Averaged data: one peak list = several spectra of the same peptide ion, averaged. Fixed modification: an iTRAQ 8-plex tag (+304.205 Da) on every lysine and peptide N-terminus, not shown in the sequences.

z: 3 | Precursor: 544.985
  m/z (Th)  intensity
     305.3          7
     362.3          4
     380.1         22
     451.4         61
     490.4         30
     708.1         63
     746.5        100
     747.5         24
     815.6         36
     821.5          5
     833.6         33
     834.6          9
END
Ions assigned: y1 at 451.4, b1 at 362.3, b5 at 746.5, b6 at 833.6, b6-H2O at 815.6, b5 iso1 at 747.5, b6 iso1 at 834.6
Best match: GGTLISYEGK (confidence 90%)
Mods: only the fixed ones
Chemical formula: C59[13C]14H121N17[15N]2O22
Monoisotopic mass: 1631.9344 Da
Order not shown by the fragments: G2-I5, Y7-G9

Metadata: Sample organism: Arabidopsis thaliana. For these spectra the fragmentation method was CID. Fragment masses are of low resolution, good to about 0.5 m/z.